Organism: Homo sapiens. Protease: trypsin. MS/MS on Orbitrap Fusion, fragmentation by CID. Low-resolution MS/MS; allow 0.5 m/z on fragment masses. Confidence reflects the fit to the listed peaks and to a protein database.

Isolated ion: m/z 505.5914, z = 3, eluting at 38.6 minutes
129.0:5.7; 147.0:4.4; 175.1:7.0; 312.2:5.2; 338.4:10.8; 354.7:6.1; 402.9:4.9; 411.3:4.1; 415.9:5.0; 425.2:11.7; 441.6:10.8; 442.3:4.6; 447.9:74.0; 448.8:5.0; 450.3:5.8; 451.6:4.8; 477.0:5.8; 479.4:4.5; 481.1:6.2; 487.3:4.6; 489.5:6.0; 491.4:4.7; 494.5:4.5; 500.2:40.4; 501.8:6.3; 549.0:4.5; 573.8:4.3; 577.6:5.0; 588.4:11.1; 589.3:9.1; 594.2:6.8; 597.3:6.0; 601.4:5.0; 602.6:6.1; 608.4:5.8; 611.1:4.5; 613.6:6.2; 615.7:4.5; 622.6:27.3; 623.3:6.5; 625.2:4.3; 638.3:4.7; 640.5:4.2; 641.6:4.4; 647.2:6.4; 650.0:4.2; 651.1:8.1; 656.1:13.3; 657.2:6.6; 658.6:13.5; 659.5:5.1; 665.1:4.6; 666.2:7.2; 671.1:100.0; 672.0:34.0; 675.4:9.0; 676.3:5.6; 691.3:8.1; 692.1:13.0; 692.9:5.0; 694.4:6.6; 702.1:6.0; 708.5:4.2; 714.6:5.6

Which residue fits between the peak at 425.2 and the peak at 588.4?
It works out to 163.2, which fits tyrosine (Y) (residue mass 163.1).

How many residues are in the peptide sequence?
It contains 13 residues.

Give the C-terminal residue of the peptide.
Arginine, symbol R.

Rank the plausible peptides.
SSPPKDVESYIHR
Posterior probability: 99%
Not ruled out: nothing close

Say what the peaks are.
312.2 is y2+, 425.2 is y3+, 588.4 is y4+, 675.4 is y5+, 338.4 is y5++, 573.8 is y9++, 622.6 is y10++, 447.9 is y11+++ or b12+++, 671.1 is y11++ or b12++

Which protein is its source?
Nucleolar RNA helicase 2 (DDX21, Q9NR30), residues 512 to 524.